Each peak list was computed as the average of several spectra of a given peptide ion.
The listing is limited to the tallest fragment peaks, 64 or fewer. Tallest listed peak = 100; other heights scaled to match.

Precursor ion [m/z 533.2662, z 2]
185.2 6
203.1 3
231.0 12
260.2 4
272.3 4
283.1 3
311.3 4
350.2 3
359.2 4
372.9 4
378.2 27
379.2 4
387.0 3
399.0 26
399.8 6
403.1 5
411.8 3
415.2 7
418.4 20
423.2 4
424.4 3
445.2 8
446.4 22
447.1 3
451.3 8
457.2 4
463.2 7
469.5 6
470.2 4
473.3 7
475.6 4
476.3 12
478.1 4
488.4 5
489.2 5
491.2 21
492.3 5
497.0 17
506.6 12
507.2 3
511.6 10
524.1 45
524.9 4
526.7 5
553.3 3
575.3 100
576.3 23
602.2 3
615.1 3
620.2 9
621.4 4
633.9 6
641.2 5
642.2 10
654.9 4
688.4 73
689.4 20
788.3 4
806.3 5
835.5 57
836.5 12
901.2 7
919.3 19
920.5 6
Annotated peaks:
m/z 575.3: y4
m/z 688.4: y5
m/z 835.5: y6
m/z 524.1: precursor-H2O^2
m/z 378.2: b3
m/z 576.3: y4 isotope
m/z 446.4: y3
m/z 491.2: b4
m/z 689.4: y5 isotope
m/z 418.4: y6^2
m/z 919.3: b7
m/z 836.5: y6 isotope
m/z 231.0: b2
m/z 620.2: b5
m/z 463.2: a4
m/z 492.3: b4 isotope
m/z 806.3: b6
m/z 260.2: y2
m/z 788.3: b6-H2O
m/z 379.2: b3 isotope
m/z 350.2: a3
m/z 602.2: b5-H2O
m/z 203.1: a2
Rank 1: DDFIEWIK (prob. 0.99)
Theoretical neutral mass: 1064.5179 Da; Backbone bonds with an ion: 6 of 7; Protein's organism: Schizosaccharomyces pombe

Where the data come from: Sample from Schizosaccharomyces pombe. Fragmentation was carried out by CID. Fragment masses are of low resolution, good to about 0.5 m/z.